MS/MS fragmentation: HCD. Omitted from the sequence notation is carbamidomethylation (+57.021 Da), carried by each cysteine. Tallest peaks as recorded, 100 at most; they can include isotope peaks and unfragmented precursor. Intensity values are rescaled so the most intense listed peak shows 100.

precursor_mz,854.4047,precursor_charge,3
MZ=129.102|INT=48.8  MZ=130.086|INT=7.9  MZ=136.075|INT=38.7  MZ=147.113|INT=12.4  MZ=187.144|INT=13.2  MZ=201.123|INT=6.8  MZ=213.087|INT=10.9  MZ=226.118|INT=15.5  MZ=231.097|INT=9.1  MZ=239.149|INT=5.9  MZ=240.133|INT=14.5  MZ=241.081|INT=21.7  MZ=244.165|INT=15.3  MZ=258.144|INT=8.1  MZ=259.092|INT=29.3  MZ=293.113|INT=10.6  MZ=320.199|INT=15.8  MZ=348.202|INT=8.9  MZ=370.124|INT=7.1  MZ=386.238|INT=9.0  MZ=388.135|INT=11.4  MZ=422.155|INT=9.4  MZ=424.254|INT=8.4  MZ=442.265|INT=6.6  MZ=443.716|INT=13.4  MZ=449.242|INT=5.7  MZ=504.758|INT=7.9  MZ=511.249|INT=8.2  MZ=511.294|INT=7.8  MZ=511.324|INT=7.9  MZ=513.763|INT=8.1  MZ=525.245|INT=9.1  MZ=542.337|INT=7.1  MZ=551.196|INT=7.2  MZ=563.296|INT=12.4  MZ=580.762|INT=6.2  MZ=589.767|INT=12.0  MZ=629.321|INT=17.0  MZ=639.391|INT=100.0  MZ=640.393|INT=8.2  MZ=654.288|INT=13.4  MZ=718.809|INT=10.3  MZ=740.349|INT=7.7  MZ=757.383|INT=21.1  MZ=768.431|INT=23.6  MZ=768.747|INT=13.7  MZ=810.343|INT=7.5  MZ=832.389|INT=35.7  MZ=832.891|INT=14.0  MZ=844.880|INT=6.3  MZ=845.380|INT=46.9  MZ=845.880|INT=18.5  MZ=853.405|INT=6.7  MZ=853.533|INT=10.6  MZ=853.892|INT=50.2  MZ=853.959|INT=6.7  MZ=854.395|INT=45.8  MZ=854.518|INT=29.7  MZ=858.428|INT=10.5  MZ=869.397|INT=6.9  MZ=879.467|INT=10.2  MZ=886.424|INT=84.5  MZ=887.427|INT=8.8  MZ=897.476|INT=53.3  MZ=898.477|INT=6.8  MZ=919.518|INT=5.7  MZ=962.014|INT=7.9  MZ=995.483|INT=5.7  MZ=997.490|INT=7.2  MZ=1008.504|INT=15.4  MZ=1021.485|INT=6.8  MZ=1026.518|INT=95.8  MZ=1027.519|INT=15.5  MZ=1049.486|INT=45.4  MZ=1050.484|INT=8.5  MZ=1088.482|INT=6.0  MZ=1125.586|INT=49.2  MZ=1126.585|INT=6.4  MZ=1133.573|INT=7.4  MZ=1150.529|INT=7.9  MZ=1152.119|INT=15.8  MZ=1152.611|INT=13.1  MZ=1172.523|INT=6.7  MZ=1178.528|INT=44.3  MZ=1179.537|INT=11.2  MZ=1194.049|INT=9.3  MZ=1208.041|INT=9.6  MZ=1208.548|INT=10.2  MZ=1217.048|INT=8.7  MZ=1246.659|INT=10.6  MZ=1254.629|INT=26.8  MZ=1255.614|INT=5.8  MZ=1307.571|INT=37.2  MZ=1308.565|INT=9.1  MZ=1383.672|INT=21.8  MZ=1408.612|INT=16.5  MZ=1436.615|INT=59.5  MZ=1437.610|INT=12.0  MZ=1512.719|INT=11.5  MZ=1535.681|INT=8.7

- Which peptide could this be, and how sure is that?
  TIREEQEYEEEVEEEPRPAAK
Chance of being right: 0.99

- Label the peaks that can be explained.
  147.113 y1, 386.238 y4, 542.337 y5, 639.391 y6, 320.199 y6 2+, 768.431 y7, 897.476 y8, 449.242 y8 2+, 1026.518 y9, 513.763 y9 2+, 1125.586 y10, 563.296 y10 2+, 1254.629 y11, 1383.672 y12, 1512.719 y13, 629.321 b5, 757.383 b6, 886.424 b7, 443.716 b7 2+, 1049.486 b8, 525.245 b8 2+, 1178.528 b9, 589.767 b9 2+, 1307.571 b10, 654.288 b10 2+, 1436.615 b11, 718.809 b11 2+, 1535.681 b12, 1088.482 b17 2+, 1172.523 b19 2+, 1208.041 b20 2+, 129.102 y1-H2O, 130.086 y1-NH3, 201.123 y2-NH3, 879.467 y8-H2O, 1008.504 y9-H2O, 504.758 y9-H2O 2+, 740.349 b6-NH3, 869.397 b7-NH3, 580.762 b9-H2O 2+, 187.144 a2, 858.428 a7, 1021.485 a8, 1150.529 a9, 1408.612 a11, 231.097 internal EE-CO, 240.133 internal PAA, 241.081 internal EE-H2O, 259.092 internal EE, 293.113 internal EY, 370.124 internal EEE-H2O, 388.135 internal EEE, 422.155 internal EYE, 551.196 internal EYEE, 136.075 Imm-Y, 640.393 y6 M+1, 887.427 b7 M+1, 898.477 y8 M+1, 1027.519 y9 M+1, 1050.484 b8 M+1, 1126.585 y10 M+1, 1179.537 b9 M+1, 1208.548 b20 2+ M+1, 1308.565 b10 M+1, 1437.610 b11 M+1